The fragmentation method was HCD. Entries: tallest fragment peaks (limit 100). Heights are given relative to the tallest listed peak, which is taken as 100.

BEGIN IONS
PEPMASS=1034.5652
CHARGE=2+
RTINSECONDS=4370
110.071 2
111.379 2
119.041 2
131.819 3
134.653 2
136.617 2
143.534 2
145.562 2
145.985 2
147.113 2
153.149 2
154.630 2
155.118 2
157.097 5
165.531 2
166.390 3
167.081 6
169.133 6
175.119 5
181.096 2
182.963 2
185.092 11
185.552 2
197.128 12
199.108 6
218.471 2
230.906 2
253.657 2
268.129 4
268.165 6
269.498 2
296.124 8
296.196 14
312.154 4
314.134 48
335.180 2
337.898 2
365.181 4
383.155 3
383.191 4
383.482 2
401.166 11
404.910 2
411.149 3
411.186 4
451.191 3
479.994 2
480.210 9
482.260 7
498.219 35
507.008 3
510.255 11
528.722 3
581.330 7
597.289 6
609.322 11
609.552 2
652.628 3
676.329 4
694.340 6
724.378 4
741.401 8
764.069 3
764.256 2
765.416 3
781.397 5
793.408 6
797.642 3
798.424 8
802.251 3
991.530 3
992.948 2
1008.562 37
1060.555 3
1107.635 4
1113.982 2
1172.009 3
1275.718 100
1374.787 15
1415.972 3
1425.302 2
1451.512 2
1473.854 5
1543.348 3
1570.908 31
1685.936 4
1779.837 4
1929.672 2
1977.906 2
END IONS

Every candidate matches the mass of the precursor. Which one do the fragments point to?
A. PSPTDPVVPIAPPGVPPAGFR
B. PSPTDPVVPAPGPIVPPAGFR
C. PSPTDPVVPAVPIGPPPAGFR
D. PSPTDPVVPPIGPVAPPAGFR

The answer is C. In terms of matched b and y ions, the counts are 11 for A, 12 for B, 15 for C and 11 for D.

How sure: near certain, 99%
Fragment assignments: 157.097 [a2], 167.081 [b2-H2O], 169.133 [PV-CO internal], 175.119 [y1], 181.096 [PT-H2O internal], 185.092 [b2], 197.128 [PV internal], 199.108 [PT internal], 268.165 [VPA internal], 296.124 [PTD-H2O internal], 296.196 [PVV internal], 312.154 [DPV internal], 314.134 [PTD internal], 365.181 [b4-H2O], 383.191 [b4], 401.166 [SPTD internal], 411.186 [PTDP internal], 480.210 [b5-H2O], 498.219 [b5], 510.255 [PTDPV internal], 609.322 [PTDPVV internal], 676.329 [b7-H2O], 694.340 [b7], 724.378 [y7-NH3], 741.401 [y7], 765.416 [a8], 781.397 [y8-NH3], 793.408 [b8], 798.424 [y8], 991.530 [y10-NH3], 1008.562 [y10], 1107.635 [y11], 1275.718 [y13], 1374.787 [y14], 1473.854 [y15], 1570.908 [y16], 1685.936 [y17]